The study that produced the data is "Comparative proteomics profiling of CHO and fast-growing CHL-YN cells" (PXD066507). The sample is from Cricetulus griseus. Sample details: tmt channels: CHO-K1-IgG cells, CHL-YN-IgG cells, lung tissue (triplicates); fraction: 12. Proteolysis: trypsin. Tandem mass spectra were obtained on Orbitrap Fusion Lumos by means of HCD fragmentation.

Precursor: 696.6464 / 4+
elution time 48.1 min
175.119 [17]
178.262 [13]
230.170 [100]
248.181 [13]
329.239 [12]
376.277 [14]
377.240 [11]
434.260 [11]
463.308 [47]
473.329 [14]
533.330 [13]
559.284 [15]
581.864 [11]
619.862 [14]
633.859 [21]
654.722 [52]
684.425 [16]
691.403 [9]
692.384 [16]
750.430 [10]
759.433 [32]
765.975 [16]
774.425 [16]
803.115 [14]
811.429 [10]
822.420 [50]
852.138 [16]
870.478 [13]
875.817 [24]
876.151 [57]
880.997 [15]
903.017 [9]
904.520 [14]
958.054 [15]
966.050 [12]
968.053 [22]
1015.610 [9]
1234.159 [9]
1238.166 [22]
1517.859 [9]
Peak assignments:
- y1, 376.277
- y2, 463.308
- y4, 692.384
- y6++, 581.864
- y9, 1517.859
- y9++, 759.433
- y11+++, 654.722
- y16+++, 803.115
- b1, 377.240
- b2, 434.260
- b3, 533.330
- b6, 822.420
- b8++, 633.859
- b11++, 811.429
- b15+++, 774.425
- y9-H2O++, 750.430
- whole tag, 230.170
Call: (tmt)-FGVSSDSK(tmt)PEEIK(tmt)NDSK(tmt)
Assignment confidence: 99%
Order taken from the database: S4-D6, S7-K8, P9-E11, I12-K13, N14-D15